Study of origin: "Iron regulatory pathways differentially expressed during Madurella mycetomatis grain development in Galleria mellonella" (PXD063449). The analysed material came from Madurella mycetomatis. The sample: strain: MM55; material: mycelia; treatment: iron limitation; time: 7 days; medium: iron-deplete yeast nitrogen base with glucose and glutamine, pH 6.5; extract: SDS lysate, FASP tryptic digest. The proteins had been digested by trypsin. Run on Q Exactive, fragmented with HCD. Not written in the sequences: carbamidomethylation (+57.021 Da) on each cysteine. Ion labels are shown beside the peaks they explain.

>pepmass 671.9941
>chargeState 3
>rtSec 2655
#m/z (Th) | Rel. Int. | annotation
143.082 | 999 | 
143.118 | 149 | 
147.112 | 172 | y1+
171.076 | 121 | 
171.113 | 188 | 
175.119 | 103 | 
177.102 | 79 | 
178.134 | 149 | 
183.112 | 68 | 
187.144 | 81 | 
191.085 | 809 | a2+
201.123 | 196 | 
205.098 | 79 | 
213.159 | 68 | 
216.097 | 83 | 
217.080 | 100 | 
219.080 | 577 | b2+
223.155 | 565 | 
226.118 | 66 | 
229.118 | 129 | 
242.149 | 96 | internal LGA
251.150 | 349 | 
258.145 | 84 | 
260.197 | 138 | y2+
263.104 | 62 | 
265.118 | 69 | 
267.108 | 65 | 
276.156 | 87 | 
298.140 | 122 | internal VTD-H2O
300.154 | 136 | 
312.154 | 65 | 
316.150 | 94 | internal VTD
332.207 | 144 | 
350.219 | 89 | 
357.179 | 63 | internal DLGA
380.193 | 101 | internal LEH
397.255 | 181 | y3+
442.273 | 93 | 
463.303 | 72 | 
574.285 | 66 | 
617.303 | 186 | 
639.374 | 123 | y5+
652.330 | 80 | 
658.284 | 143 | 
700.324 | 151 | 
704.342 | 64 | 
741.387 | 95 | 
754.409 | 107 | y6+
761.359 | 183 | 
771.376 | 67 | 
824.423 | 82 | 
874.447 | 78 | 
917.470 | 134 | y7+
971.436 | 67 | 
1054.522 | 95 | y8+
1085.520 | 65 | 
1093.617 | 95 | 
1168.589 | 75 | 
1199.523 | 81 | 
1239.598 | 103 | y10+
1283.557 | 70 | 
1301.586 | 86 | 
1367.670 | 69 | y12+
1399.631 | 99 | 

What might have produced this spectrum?
1. SMVTDLGAANHYDLEHLK (confidence 99%)